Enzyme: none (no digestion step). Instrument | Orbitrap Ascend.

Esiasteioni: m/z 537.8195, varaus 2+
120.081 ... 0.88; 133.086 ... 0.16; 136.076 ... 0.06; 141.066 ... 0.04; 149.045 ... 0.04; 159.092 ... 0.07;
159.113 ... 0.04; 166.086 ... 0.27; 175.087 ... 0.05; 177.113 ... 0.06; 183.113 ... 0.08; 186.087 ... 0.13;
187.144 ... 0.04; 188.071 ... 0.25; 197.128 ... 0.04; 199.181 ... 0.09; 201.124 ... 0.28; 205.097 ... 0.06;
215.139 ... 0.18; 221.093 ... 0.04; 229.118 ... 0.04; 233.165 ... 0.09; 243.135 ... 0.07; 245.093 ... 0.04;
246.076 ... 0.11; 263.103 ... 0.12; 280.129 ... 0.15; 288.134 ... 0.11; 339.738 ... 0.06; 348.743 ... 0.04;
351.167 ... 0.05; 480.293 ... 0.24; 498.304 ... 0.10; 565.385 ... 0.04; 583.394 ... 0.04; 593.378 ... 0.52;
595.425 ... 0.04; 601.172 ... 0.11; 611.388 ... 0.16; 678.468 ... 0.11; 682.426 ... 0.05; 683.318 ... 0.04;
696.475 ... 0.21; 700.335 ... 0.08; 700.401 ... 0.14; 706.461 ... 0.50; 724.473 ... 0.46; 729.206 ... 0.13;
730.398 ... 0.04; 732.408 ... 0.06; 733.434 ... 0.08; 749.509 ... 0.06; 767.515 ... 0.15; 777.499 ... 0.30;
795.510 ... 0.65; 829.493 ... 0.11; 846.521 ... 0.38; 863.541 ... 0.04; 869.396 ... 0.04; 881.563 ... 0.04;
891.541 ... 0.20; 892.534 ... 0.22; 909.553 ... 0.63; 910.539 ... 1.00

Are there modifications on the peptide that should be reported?
Nope.

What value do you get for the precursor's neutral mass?
1073.624 Da [(m/z − 1.00728) × 2].

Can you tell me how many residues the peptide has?
The peptide has 9 residues.

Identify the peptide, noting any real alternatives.
EVIRLIANF 99%

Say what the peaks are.
y1 at 166.086, y2 at 280.129, y3 at 351.167, y6 at 733.434, y7 at 846.521, b2 at 229.118, b4 at 498.304, b5 at 611.388, b6 at 724.473, b7 at 795.510, b8 at 909.553, y2-NH3 at 263.103, y7-NH3 at 829.493, b4-H2O at 480.293, b5-H2O at 593.378, b6-H2O at 706.461, b7-H2O at 777.499, b8-H2O at 891.541, b8-NH3 at 892.534, a2 at 201.124, a5 at 583.394, a6 at 696.475, a7 at 767.515, a8 at 881.563, internal AN at 186.087, imm(F) at 120.081

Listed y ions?
y1, y2, y3, y6 and y7.

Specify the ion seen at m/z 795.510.
Ion b7 is the peak at m/z 795.510: the first 7 residues (EVIRLIA), charge 1+.

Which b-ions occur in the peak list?
b2, b4, b5, b6, b7 and b8.